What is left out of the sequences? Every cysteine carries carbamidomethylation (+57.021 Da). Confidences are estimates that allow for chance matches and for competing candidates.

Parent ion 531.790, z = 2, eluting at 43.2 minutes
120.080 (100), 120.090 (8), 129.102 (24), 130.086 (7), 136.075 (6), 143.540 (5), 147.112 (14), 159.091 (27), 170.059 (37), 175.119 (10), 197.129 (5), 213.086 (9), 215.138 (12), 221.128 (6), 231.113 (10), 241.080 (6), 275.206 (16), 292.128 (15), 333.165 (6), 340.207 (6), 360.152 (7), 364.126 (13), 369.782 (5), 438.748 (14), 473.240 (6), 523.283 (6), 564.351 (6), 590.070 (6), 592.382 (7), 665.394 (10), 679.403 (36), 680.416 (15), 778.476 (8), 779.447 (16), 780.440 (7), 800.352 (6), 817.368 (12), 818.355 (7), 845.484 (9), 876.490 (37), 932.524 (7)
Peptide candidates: {"WPNTYILR": "high, 99%"}
Modifications: none; Theoretical neutral mass: 1061.5658 Da; Explained intensity: 24%; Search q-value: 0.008; Source protein: Nucleosome-remodeling factor subunit NURF301-like (nurf-1, Q6BER5); Observed mass: 1061.565 Da; Order not fixed by the main ion series: Y5-L7
Ions assigned:
136.075,Imm-Y
159.091,Imm-W
175.119,y1
438.748,y7^2
523.283,precursor-NH3^2
564.351,y4
665.394,y5
779.447,y6
876.490,y7

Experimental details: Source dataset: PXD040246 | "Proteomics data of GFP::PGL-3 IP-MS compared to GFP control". Source organism: Caenorhabditis elegans. Sample conditions: material: embryos; treatment: heat stress (26 °C); extract: GFP-Trap immunoprecipitation. Peptides were produced with trypsin as the protease. Spectra were recorded on Orbitrap Exploris 480 using HCD fragmentation.